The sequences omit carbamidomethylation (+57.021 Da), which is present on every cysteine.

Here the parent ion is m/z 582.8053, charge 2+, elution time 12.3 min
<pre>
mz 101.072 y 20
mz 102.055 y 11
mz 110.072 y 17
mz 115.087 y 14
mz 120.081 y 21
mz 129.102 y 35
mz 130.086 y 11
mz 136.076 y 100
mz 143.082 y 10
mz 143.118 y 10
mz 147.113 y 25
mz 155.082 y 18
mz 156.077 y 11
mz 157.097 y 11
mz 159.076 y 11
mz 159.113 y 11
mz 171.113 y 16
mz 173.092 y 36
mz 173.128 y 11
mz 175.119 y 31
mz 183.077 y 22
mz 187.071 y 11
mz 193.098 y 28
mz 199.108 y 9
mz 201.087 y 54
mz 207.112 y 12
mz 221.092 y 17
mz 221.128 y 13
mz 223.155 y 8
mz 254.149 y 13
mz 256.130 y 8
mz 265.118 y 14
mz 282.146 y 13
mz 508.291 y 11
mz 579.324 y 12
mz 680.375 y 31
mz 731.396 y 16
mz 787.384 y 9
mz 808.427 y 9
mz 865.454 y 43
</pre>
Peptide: EAVGQTAAYVR (99%)
Modified residues: none | Chemical formula: C50H81N15O17 | Precursor error: +2.2 ppm | Explained intensity: 63% | Bond coverage: 7 of 10 | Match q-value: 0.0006 | Measured neutral mass: 1163.596 Da
Fragment assignments:
101.072 Imm-Q
102.055 a(1)
115.087 internal AA-CO
129.102 internal VG-CO
136.076 Imm-Y
143.082 internal AA
143.118 internal AV-CO
157.097 internal VG
171.113 internal AV
173.092 a(2)
175.119 y(1)
183.077 b(2)-H2O
201.087 b(2)
282.146 b(3)-H2O
508.291 y(4)
579.324 y(5)
680.375 y(6)
808.427 y(7)
865.454 y(8)

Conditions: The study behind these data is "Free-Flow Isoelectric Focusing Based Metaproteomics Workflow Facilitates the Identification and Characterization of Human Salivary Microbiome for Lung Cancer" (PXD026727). Digestion protease: trypsin. Instrument = Q Exactive Plus; fragmentation = HCD.